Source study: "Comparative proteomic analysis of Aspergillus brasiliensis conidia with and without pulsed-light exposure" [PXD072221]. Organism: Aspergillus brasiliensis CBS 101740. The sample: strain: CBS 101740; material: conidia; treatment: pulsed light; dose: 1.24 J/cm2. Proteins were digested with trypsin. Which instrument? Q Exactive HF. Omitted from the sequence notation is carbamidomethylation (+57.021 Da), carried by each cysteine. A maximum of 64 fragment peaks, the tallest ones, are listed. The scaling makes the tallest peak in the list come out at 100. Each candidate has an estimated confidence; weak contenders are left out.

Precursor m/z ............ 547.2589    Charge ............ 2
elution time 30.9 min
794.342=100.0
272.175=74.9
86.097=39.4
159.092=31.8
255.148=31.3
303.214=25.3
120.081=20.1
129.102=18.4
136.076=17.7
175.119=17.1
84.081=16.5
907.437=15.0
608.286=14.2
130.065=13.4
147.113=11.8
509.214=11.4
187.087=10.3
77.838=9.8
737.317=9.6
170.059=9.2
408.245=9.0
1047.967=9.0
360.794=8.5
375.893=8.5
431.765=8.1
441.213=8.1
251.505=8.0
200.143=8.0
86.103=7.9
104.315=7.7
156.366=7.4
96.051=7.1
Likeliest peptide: WIGEVSCSR
Estimated confidence: very high
Could also be: none close
Modifications: only the fixed ones; Monoisotopic mass: 1092.5022 Da; Share of listed intensity explained: 53%; Bonds covered: 6 of 8; Protein match: MARVEL domain-containing protein (ASPBRDRAFT_52225, A0A1L9UYM4); Residues: 110-118; Order not fixed by the main ion series: S6-S8
Fragment annotation: {"y7": 794.342, "a2": 272.175, "imm(L/I)": 86.097, "imm(W)": 159.092, "y1": 175.119, "y8": 907.437, "y5": 608.286, "y4": 509.214, "y6": 737.317}